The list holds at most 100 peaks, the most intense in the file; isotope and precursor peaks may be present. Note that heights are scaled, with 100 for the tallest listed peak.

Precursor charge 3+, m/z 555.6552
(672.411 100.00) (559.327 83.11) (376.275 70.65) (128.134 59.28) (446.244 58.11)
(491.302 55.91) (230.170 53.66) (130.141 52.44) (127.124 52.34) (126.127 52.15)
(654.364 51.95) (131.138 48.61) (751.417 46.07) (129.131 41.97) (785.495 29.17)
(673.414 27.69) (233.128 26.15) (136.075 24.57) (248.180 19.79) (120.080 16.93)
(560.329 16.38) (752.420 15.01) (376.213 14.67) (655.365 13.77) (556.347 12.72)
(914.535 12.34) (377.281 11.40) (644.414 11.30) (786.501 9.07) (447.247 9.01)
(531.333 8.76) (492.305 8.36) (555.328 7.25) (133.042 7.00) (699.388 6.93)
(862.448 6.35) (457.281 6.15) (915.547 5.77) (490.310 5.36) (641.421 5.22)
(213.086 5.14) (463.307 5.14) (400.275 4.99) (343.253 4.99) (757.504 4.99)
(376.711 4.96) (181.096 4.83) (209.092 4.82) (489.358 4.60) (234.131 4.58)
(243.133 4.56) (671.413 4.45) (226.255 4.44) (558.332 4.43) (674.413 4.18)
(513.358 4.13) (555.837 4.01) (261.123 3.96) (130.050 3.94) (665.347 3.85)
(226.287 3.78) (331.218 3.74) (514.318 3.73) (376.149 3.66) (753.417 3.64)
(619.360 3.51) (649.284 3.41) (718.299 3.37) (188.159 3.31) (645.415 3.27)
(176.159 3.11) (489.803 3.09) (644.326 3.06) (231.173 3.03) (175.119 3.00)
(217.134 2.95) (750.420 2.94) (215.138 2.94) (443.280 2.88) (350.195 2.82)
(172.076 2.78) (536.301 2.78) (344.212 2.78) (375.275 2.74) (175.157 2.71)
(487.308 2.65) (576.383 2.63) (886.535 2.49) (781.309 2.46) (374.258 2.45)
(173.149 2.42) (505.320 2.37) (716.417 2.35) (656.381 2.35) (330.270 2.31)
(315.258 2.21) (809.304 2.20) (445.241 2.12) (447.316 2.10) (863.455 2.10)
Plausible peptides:
  (+229.16)-TDLLLEPYN(+0.98)K(+229.16) (very high, 99%)
PTMs: a TMT 6/10/11-plex tag on the N-terminus, deamidation on N9 and a TMT 6/10/11-plex tag on K10; Calculated monoisotopic mass: 1663.9438 Da; Error: -0.0 ppm; Share of listed intensity explained: 82%; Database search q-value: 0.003; Species: Homo sapiens; Measured neutral mass: 1663.944 Da
Peak identities: [(376.275, "y1"), (491.302, "y2"), (654.364, "y3"), (751.417, "y4"), (376.213, "y4++"), (331.218, "b1"), (446.244, "b2"), (559.327, "b3"), (672.411, "b4"), (785.495, "b5"), (914.535, "b6"), (862.448, "y5-H2O"), (531.333, "a3"), (644.414, "a4"), (757.504, "a5"), (215.138, "int(LE-CO)"), (233.128, "int(PY-CO)"), (243.133, "int(LE)"), (261.123, "int(PY)"), (376.149, "int(PYN(+0.98))"), (136.075, "imm(Y)"), (230.170, "whole tag"), (126.127, "reporter ion"), (127.124, "reporter ion"), (128.134, "reporter ion"), (129.131, "reporter ion"), (130.141, "reporter ion"), (131.138, "reporter ion"), (231.173, "whole tag M+1"), (234.131, "int(PY-CO) M+1"), (376.711, "y4++ M+1"), (377.281, "y1 M+1"), (447.247, "b2 M+1"), (492.305, "y2 M+1"), (560.329, "b3 M+1"), (645.415, "a4 M+1"), (655.365, "y3 M+1"), (673.414, "b4 M+1"), (674.413, "b4 M+2"), (752.420, "y4 M+1"), (753.417, "y4 M+2"), (786.501, "b5 M+1"), (863.455, "y5-H2O M+1")]

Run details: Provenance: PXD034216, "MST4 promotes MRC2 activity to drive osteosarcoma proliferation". Source organism: Homo sapiens. Recorded for this sample: strain: SaOS-2; material: osteosarcoma cells; tmt mix: MST4 overexpression and empty vector control, three replicates each. Protein cleavage by trypsin. Setup: Orbitrap Fusion, HCD.